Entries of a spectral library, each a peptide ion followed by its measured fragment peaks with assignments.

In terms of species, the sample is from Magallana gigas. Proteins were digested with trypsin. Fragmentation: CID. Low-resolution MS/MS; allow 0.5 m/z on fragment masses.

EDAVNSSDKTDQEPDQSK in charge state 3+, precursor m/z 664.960
* 287.77	48 (y5 2+)
* 369.24	126
* 397.20	137 (b4-H2O)
* 407.35	40
* 416.38	38 (y7 2+)
* 501.23	43
* 511.21	50 (b5-H2O)
* 560.15	190 (y15 3+)
* 572.76	82 (b11-H2O 2+)
* 574.24	445 (y5)
* 575.26	129 (y5 M+1)
* 584.13	42
* 588.44	69
* 591.20	42
* 598.11	79
* 603.33	52
* 615.61	49
* 616.50	41
* 620.35	45
* 621.30	162
* 627.57	58
* 628.39	69
* 629.25	65
* 630.12	65
* 632.46	64
* 633.41	88
* 634.42	75
* 636.57	41
* 637.31	88
* 638.55	42
* 640.31	46
* 643.61	42
* 645.64	85 (y11 2+ or b12 2+)
* 646.36	200
* 647.35	519
* 648.35	182
* 653.18	737
* 654.11	126
* 655.58	100
* 656.47	255
* 680.46	39
* 689.51	141 (y12 2+)
* 690.35	45
* 692.53	85
* 701.45	351 (b13-H2O 2+)
* 702.27	72
* 703.37	102 (y6 or b7)
* 710.40	101 (b13 2+)
* 724.96	59
* 732.95	408 (y13 2+)
* 733.97	66
* 750.96	40
* 781.18	137
* 782.09	67
* 790.02	999 (y14 2+)
* 790.85	243
* 814.52	39
* 831.43	92 (y7)
* 832.43	47 (y7 M+1)
* 839.54	111 (y15 2+)
* 840.45	43
* 874.85	96 (y16 2+)
* 875.55	130
* 1144.49	53 (b11-H2O)
Probability: 0.99